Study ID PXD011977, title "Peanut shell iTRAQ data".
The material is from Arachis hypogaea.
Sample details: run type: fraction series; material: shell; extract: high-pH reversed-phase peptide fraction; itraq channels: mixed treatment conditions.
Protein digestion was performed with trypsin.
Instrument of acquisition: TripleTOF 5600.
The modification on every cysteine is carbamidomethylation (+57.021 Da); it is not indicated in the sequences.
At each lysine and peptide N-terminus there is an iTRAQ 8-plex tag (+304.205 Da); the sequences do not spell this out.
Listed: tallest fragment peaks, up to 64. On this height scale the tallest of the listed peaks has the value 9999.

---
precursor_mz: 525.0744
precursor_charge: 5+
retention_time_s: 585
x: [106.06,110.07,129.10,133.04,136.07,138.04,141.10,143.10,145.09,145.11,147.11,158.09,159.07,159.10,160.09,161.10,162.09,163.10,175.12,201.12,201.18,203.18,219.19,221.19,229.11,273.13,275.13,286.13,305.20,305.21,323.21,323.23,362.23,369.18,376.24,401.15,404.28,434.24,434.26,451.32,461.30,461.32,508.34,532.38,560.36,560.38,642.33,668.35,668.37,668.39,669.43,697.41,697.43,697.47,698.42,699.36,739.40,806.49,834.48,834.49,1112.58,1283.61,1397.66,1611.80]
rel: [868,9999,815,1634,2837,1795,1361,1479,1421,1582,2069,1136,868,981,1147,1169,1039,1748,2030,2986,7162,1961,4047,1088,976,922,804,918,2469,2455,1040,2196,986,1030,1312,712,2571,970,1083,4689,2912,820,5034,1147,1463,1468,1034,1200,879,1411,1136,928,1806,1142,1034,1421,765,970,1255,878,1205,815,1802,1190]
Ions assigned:
mz,ion
451.32,y1
508.34,y2
668.37,y3
739.40,y4
404.28,b1
461.30,b2
560.36,b3
697.43,b4
834.49,b5
1112.58,b7
642.33,b9++
699.36,b10++
1611.80,b12
532.38,a3
669.43,a4
110.07,immonium H
133.04,immonium C(cam)
136.07,immonium Y
Best candidate: VGVHHYDGNNVDLGTACGK [0.99]
Mods: only the fixed ones; Formula: C98[13C]14H177N33[15N]2O35S; Explained intensity: 38%; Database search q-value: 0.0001; Measured neutral mass: 2620.336 Da; Residues the ladder does not order: Y6-D7, G8-N9, V11-D12, L13-T15